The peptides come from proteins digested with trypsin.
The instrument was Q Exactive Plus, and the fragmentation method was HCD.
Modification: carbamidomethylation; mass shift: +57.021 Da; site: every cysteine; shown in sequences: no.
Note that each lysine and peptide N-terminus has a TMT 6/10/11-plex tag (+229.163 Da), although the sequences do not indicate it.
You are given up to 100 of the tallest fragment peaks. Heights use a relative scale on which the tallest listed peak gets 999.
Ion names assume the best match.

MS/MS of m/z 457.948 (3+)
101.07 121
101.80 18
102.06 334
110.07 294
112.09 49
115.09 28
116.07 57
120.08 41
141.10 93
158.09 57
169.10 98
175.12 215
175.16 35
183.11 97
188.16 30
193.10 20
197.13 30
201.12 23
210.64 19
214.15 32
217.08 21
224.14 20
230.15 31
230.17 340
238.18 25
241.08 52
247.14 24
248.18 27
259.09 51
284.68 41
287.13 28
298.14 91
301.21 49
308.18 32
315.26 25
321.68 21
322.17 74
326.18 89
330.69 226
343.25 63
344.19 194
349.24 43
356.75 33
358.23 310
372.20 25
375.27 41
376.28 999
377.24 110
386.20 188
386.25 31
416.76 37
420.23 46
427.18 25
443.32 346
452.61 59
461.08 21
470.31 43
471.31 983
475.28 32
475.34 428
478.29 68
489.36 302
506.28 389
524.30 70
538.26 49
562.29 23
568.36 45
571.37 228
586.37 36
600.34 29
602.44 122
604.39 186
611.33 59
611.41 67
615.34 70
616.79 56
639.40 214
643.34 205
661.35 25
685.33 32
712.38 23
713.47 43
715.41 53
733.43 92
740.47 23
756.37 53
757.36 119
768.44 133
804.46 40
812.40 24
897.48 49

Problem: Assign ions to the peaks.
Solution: 376.28 y1, 471.31 b3, 475.34 y2, 443.32 a3, 230.17 cleaved tag, 102.06 immonium E, 358.23 b2, 639.40 b5, 604.39 y3, 768.44 b6, 169.10 int(PA), 141.10 int(PA-CO), 733.43 y4, 298.14 int(PAE), 611.41 a5, 715.41 y4-H2O, 241.08 int(EE-H2O), 259.09 int(EE), 301.21 b1, 568.36 b4, 804.46 y5, 586.37 y3-H2O, 427.18 int(PAEE), 238.18 y2++

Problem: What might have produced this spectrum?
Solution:
1) AGIPAEEVK: 0.99

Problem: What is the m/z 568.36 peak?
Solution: Assignment for m/z 568.36: b4, i.e. the first 4 residues (AGIP), charge 1+.